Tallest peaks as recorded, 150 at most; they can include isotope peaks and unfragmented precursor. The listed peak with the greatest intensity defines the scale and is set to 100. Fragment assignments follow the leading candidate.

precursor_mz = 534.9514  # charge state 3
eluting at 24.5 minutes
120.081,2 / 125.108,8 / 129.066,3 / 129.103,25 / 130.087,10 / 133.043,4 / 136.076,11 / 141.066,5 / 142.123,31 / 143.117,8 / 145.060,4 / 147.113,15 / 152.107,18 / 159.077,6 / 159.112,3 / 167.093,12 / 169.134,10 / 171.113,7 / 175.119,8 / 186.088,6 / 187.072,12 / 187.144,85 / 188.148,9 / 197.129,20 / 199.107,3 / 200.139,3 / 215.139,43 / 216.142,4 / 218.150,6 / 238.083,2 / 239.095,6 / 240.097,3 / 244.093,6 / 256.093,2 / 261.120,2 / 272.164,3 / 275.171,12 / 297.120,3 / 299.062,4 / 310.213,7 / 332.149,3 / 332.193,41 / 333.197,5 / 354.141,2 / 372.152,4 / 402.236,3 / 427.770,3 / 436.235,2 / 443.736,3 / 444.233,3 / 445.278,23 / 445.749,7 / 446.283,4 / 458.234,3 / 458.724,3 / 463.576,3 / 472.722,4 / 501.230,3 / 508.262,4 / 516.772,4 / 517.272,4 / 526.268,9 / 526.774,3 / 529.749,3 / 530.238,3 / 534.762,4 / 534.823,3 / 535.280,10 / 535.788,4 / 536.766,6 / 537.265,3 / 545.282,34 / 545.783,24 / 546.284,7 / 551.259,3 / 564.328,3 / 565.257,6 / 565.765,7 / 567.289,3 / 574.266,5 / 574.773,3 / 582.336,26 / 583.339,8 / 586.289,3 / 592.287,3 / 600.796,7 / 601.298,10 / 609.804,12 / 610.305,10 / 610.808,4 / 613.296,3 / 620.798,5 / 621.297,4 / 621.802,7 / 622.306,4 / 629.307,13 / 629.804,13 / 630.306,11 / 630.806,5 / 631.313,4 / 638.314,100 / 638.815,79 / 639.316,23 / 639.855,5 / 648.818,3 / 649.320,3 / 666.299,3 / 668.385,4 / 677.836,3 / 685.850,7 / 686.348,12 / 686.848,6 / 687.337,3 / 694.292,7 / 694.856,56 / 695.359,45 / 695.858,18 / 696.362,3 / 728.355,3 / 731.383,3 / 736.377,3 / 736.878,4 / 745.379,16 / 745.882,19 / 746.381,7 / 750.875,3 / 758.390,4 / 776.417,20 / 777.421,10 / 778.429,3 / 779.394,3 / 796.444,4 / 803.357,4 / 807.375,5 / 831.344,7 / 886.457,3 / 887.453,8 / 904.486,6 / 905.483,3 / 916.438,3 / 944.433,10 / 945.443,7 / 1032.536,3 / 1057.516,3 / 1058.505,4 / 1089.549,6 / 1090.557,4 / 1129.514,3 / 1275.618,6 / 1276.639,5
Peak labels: [(147.113, "y1"), (218.150, "y2"), (275.171, "y3"), (332.193, "y4"), (445.278, "y5"), (582.336, "y6"), (776.417, "y7"), (1032.536, "y9"), (516.772, "y9 2+"), (1089.549, "y10"), (545.282, "y10 2+"), (609.804, "y11 2+"), (1275.618, "y12"), (638.314, "y12 2+"), (694.856, "y13 2+"), (463.576, "y13 3+"), (745.379, "y14 2+"), (215.139, "b2"), (129.103, "y1-H2O"), (130.087, "y1-NH3"), (200.139, "y2-H2O"), (887.453, "y8-NH3"), (444.233, "y8-NH3 2+"), (508.262, "y9-NH3 2+"), (536.766, "y10-NH3 2+"), (600.796, "y11-H2O 2+"), (629.307, "y12-H2O 2+"), (685.850, "y13-H2O 2+"), (686.348, "y13-NH3 2+"), (736.377, "y14-H2O 2+"), (197.129, "b2-H2O"), (310.213, "b3-H2O"), (187.144, "a2"), (129.066, "internal GA"), (143.117, "internal IG-CO"), (159.077, "internal GE-CO"), (171.113, "internal IG"), (186.088, "internal GQ"), (187.072, "internal GE"), (244.093, "internal GEG"), (332.149, "internal H(+57.02)H"), (372.152, "internal GEGQ"), (188.148, "a2 isotope"), (216.142, "b2 isotope"), (333.197, "y4 isotope"), (446.283, "y5 isotope"), (517.272, "y9 2+ isotope"), (537.265, "y10-NH3 2+ isotope"), (545.783, "y10 2+ isotope"), (546.284, "y10 2+ 2nd isotope"), (583.339, "y6 isotope"), (601.298, "y11-H2O 2+ isotope"), (610.305, "y11 2+ isotope"), (610.808, "y11 2+ 2nd isotope"), (629.804, "y12-H2O 2+ isotope"), (630.306, "y12-H2O 2+ 2nd isotope"), (630.806, "y12-H2O 2+ 3rd isotope"), (638.815, "y12 2+ isotope"), (639.316, "y12 2+ 2nd isotope"), (686.848, "y13-NH3 2+ isotope"), (695.359, "y13 2+ isotope"), (695.858, "y13 2+ 2nd isotope"), (696.362, "y13 2+ 3rd isotope"), (736.878, "y14-H2O 2+ isotope"), (745.882, "y14 2+ isotope"), (746.381, "y14 2+ 2nd isotope"), (777.421, "y7 isotope"), (778.429, "y7 2nd isotope"), (1090.557, "y10 isotope")]
Rank 1: LTIGEGQQH(+57.02)HLGGAK
Estimated probability: 90%
Modified residues: carbamidomethylation on H9
Elemental formula: C68H111N23O22
Calculated monoisotopic mass: 1601.8274 Da
Explained intensity: 73%
Bonds covered: 13 of 14
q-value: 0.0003
Organism: Homo sapiens
Observed mass: 1601.832 Da

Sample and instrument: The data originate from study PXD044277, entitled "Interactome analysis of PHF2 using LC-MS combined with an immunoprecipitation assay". Sample organism: Homo sapiens. Sample conditions: strain: HepG2; material: cells; genotype: overexpression of Flag/SBP-tagged PHF2; extract: anti-Flag affinity pull-down; treatment: bait: Flag/SBP-PHF2. Digestion enzyme: trypsin. Spectra were recorded on Q Exactive using HCD fragmentation.